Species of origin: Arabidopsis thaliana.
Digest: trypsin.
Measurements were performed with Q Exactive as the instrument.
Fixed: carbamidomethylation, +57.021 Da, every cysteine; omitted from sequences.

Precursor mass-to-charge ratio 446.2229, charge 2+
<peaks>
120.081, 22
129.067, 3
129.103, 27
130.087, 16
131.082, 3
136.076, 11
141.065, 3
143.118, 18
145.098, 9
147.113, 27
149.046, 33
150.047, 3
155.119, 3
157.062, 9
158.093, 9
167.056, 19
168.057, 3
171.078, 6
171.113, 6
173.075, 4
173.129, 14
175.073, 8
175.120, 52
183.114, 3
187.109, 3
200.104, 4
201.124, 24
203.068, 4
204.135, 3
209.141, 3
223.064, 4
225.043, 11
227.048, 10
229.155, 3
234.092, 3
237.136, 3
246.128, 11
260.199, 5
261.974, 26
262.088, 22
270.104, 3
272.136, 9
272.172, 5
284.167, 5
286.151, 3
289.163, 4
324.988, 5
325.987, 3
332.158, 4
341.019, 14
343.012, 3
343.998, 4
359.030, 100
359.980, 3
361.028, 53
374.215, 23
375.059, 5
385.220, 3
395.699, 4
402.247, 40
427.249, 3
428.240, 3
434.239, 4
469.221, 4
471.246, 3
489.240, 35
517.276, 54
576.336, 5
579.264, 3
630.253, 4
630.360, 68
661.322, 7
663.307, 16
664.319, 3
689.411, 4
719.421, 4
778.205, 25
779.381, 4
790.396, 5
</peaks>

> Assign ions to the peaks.
175.120	y1 +R
289.163	y2 +N
402.247	y3 +I
517.276	y4 +D
630.360	y5 +I
790.396	y6 +C
395.699	y6^2
262.088	b2 +TC
158.093	y1-NH3
272.136	y2-NH3
385.220	y3-NH3
234.092	a2

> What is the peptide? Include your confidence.
TCIDINR
ID confidence: 99%
Other contenders: n/a